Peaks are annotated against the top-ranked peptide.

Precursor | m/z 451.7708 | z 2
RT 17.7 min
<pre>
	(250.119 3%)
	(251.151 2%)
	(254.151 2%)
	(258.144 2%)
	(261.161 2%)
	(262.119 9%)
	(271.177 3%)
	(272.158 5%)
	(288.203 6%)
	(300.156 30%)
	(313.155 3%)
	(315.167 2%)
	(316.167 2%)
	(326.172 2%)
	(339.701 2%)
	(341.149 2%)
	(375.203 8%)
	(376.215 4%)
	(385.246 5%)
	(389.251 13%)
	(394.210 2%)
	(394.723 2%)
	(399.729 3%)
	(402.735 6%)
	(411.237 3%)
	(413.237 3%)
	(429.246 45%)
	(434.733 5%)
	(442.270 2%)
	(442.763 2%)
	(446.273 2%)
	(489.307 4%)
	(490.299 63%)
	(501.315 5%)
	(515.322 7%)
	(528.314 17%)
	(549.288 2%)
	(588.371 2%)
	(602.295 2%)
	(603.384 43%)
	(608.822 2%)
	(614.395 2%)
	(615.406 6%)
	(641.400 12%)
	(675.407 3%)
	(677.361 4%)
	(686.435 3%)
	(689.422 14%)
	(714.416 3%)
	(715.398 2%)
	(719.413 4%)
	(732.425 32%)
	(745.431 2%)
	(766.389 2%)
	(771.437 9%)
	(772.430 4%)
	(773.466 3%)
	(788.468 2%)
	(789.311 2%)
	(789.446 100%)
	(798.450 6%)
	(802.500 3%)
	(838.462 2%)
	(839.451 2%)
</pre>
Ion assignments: y7 (789.446), y4 (490.299), y5 (603.384), y6 (732.425), b3 (300.156), y3 (389.251), y7-H2O (771.437), y2 (288.203), a4 (385.246), a3 (272.158), y6-H2O (714.416), y2-NH3 (271.177), b4 (413.237), precursor-H2O++ (442.763), y6-NH3 (715.398)
Best hit: LGEITTLR
Estimated probability: 0.99
Modified residues: none
Molecular formula: C39H71N11O13
Explained intensity: 58%
Backbone bonds with an ion: 6 of 7
Neutral mass: 901.527 Da
Residues whose order the peaks leave open: L7-R8
Probable second peptide in the scan: NFLVPQGK (2+, m/z 451.76): b2 (262.119), b3 (375.203), y4 (429.246), y5 (528.314), y6 (641.400), y7 (788.468)

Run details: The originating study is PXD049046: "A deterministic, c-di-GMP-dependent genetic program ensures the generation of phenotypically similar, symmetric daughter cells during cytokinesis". Source species: Myxococcus xanthus. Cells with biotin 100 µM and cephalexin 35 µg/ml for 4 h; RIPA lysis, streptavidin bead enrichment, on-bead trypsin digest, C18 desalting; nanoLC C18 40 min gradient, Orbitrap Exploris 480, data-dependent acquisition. The enzyme used for digestion was trypsin. Instrument = Orbitrap Exploris 480; fragmentation = HCD.